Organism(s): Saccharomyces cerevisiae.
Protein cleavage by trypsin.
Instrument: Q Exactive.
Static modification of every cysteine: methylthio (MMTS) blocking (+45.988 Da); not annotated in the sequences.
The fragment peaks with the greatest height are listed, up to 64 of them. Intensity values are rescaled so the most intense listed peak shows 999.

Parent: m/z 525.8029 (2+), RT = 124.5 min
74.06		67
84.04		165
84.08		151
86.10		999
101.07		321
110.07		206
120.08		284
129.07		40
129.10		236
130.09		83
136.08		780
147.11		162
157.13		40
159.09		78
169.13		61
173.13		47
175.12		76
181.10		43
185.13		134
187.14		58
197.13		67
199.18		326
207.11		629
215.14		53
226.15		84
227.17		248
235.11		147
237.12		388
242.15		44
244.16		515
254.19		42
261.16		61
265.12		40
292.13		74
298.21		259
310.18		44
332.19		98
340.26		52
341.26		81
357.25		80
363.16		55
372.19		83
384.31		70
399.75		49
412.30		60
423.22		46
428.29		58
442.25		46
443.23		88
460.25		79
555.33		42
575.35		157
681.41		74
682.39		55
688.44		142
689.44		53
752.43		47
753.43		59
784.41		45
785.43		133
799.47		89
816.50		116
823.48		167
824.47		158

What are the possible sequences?
AYQLFALPK
Estimated probability: 99%

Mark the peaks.
86.10 (imm(L/I)); 136.08 (imm(Y)); 207.11 (a2); 244.16 (y2); 101.07 (imm(Q)); 120.08 (imm(F)); 129.10 (y1-H2O); 84.04 (imm(Q-NH3)); 147.11 (y1); 575.35 (y5); 84.08 (imm(K-NH3)); 235.11 (b2); 688.44 (y6); 185.13 (int AL); 816.50 (y7); 332.19 (int LFA); 799.47 (y7-NH3); 226.15 (y2-H2O); 130.09 (y1-NH3); 357.25 (y3); 460.25 (int QLFA); 292.13 (int YQ); 261.16 (int LF); 428.29 (y4); 363.16 (b3); 242.15 (int QL); 157.13 (int AL-CO)